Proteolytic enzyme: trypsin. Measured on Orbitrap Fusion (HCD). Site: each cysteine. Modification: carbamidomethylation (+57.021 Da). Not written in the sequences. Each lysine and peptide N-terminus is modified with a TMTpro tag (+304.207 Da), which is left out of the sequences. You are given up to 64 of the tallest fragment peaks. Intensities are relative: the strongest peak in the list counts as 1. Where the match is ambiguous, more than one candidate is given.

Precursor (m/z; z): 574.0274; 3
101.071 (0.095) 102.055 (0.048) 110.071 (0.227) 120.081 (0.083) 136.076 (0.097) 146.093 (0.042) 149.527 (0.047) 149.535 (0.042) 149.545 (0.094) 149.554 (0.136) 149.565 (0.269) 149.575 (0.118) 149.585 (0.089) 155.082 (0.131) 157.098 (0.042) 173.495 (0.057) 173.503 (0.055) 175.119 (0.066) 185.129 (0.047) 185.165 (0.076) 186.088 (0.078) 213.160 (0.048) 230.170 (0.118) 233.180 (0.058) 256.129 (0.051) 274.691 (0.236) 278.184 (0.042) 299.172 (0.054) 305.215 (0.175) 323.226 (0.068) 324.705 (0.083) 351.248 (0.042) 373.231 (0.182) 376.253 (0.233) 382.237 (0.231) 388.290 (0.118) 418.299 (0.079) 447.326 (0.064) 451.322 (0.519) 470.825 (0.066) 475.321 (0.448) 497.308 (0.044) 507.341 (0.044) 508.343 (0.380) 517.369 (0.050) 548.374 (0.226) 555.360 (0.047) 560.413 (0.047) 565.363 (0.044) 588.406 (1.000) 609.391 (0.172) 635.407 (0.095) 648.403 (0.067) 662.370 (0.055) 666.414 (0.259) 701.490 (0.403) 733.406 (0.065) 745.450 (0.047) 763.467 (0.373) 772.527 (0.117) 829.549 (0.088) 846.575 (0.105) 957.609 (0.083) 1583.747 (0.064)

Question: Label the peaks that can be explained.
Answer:
- imm(Q), 101.071
- internal-PG, 155.082
- internal-IA, 185.129
- internal-VL-CO, 185.165
- internal-GQ, 186.088
- internal-VL, 213.160
- internal-PGT, 256.129
- cleaved tag, 305.215
- y4-H2O++, 324.705
- y5-H2O++, 373.231
- b1, 376.253
- y5++, 382.237
- a2, 447.326
- y1, 451.322
- b2, 475.321
- y2, 508.343
- a3, 560.413
- b3, 588.406
- y3, 609.391
- y4-H2O, 648.403
- y4, 666.414
- b4, 701.490
- y5-H2O, 745.450
- y5, 763.467
- b5, 772.527
- b6, 829.549
- b7, 957.609

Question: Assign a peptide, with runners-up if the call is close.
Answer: AVLIAGQPGTGK
P(correct): 0.99

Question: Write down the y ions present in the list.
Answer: y1, y2, y3, y4 and y5.